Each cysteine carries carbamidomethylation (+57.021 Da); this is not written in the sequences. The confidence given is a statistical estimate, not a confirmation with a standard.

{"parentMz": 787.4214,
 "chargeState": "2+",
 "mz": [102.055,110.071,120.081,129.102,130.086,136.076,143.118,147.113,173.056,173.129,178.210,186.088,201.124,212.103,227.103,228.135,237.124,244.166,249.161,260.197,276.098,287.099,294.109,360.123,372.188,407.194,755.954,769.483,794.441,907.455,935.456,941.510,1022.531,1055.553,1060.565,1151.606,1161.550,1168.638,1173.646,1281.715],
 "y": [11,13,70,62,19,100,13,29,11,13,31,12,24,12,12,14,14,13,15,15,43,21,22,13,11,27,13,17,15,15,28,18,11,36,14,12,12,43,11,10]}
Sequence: (+42.01)-SYILNFYKNEIK, probability 99%
Theoretical neutral mass: 1572.8188 Da | Matched intensity: 52% | Backbone bonds with an ion: 7 of 11 | Observed mass: 1572.828 Da | Stretches of unproven order: S1-Y2, Y7-E10
Peak annotations: 102.055 (a1+), 120.081 (imm F), 129.102 (y1-H2O+), 130.086 (y1-NH3+), 136.076 (imm Y), 147.113 (y1+), 228.135 (int LN), 260.197 (y2+), 372.188 (int KNE), 794.441 (y6+), 941.510 (y7+), 1055.553 (y8+), 1151.606 (y9-NH3+), 1168.638 (y9+), 1281.715 (y10+)

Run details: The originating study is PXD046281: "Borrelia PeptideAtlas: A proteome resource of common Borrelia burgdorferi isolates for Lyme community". Species: Borreliella burgdorferi.